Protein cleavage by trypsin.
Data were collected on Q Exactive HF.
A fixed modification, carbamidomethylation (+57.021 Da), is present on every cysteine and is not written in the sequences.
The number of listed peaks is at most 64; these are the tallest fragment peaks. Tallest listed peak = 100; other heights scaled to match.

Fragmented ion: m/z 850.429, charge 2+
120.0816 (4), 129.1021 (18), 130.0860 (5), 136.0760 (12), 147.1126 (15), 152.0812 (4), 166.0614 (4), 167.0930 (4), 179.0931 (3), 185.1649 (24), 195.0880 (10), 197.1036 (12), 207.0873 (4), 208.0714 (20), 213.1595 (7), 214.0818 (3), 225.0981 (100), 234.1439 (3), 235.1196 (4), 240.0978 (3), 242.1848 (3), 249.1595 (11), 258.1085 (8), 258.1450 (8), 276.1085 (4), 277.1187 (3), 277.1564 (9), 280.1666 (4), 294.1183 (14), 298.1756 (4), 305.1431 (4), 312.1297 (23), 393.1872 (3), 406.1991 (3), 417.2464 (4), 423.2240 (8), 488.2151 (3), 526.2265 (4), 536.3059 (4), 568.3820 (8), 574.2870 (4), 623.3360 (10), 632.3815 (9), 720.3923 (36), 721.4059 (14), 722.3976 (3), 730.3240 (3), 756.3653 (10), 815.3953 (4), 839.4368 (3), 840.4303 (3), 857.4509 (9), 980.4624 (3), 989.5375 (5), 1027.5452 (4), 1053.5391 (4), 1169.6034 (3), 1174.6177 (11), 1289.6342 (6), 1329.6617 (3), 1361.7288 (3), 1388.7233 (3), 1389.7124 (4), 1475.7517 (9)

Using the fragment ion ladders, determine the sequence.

Precursor m/z 850.429, charge 2+, neutral mass 1698.843 Da.

y series, read from the C-terminus, starting from water plus a proton (19.018):
y1 147.1126: +128.0948 = K
y3 423.2240: +276.1114 = possibly E + F (order not shown)
y4 536.3059: +113.0819 = L/I
y5 623.3360: +87.0301 = S
y6 720.3923: +97.0563 = P
y7 857.4509: +137.0586 = H
y9 1027.5452: +170.0943 = possibly A + V, or G + L/I (order not shown)
y10 1174.6177: +147.0725 = F
y11 1289.6342: +115.0165 = D
y13 1475.7517: +186.1175 = possibly S + V (order not shown)
Delta mass, final y ion to intact peptide (MH+): 224.10 = possibly H + S (order not shown)

b ladder as read from the N-terminus, with a proton (1.007) as the base:
b2 225.0981: +224.0908 = possibly H + S (order not shown)
b3 312.1297: +87.0316 = S
b5 526.2265: +214.0968 = possibly D + V (order not shown)
b7 730.3240: +204.0975 = possibly F + G (order not shown)
b9 980.4624: +250.1384 = possibly H + L/I (order not shown)

Between the cleavages of b 312.1297 and y 1289.6342, by the precursor mass: 99.09 = V
Between the cleavages of b 730.3240 and y 1027.5452, by the precursor mass: 57.01 = G
Between the cleavages of b 730.3240 and y 857.4509, by the precursor mass: 113.08 = L/I

So far the sequence reads {224.0908}SVDFGLHPSL{276.1114}K, with masses in place of the unread parts. Leu and Ile weigh the same, so both are written L.

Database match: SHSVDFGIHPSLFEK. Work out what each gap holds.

The gap of 224.0908 is SH, calculated 224.091.
The gap of 276.1114 is FE, calculated 276.111.
Its calculated mass is 1698.837 Da, and the precursor gives 1698.843.

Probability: 0.99
Peak identities:
| m/z | ion |
|---|---|
| 147.1126 | y1 |
| 423.2240 | y3 |
| 536.3059 | y4 |
| 623.3360 | y5 |
| 720.3923 | y6 |
| 857.4509 | y7 |
| 1027.5452 | y9 |
| 1174.6177 | y10 |
| 1289.6342 | y11 |
| 1388.7233 | y12 |
| 1475.7517 | y13 |
| 225.0981 | b2 |
| 312.1297 | b3 |
| 526.2265 | b5 |
| 730.3240 | b7 |
| 980.4624 | b9 |
| 129.1021 | y1-H2O |
| 130.0860 | y1-NH3 |
| 258.1450 | y2-H2O |
| 406.1991 | y3-NH3 |
| 839.4368 | y7-H2O |
| 840.4303 | y7-NH3 |
| 207.0873 | b2-H2O |
| 294.1183 | b3-H2O |
| 393.1872 | b4-H2O |
| 197.1036 | a2 |
| 235.1196 | internal HP |
| 277.1187 | internal FE |
| 280.1666 | internal PSL-H2O |
| 298.1756 | internal PSL |
| 574.2870 | internal PSLFE |
| 120.0816 | immonium F |